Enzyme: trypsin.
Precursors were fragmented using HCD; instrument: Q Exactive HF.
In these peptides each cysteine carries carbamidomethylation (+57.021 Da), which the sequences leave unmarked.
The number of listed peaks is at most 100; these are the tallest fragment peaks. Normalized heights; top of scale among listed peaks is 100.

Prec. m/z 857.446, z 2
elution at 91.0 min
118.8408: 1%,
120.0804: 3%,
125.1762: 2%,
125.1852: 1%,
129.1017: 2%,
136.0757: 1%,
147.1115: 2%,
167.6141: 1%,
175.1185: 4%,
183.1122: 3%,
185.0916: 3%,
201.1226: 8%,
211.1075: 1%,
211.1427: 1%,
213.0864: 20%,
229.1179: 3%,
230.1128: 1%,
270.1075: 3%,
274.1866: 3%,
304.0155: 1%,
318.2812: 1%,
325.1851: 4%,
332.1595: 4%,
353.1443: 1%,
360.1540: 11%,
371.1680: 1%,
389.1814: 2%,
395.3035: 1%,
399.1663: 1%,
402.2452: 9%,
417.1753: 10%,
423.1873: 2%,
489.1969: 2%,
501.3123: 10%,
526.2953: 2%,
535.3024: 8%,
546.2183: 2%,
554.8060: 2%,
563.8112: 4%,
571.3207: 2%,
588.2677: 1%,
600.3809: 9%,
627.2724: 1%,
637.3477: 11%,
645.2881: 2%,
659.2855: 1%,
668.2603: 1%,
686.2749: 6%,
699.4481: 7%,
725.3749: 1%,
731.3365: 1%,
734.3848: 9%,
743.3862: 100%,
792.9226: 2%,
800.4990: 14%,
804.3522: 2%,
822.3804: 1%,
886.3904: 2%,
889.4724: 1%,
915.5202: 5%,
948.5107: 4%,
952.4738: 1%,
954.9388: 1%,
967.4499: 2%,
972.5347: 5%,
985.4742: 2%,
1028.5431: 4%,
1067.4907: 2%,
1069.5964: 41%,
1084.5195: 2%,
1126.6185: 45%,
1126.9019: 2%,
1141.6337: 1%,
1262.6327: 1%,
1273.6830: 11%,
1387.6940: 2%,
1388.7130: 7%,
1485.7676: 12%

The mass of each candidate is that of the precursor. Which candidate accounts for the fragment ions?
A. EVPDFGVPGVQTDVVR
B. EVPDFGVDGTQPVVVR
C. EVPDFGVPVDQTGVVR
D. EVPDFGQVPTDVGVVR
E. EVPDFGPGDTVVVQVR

Answer: E (EVPDFGPGDTVVVQVR). The matched b and y ions number 15 for A, 15 for B, 15 for C, 15 for D and 21 for E.

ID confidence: very high, 99%
Matched peaks:
immonium F 120.0804
y1 175.1185
internal PD-CO 185.0916
a2 201.1226
b2-H2O 211.1075
internal PD 213.0864
b2 229.1179
internal PGD 270.1075
y2 274.1866
internal PDF 360.1540
y3 402.2452
internal PDFG 417.1753
b4-H2O 423.1873
y4 501.3123
y10-H2O++ 526.2953
y10++ 535.3024
y11-H2O++ 554.8060
y11++ 563.8112
b5 588.2677
y5 600.3809
b6-H2O 627.2724
y12++ 637.3477
b6 645.2881
y6 699.4481
y14-H2O++ 734.3848
y14++ 743.3862
y15++ 792.9226
y7 800.4990
y8 915.5202
y10 1069.5964
y11 1126.6185
y12 1273.6830
y13 1388.7130
y14 1485.7676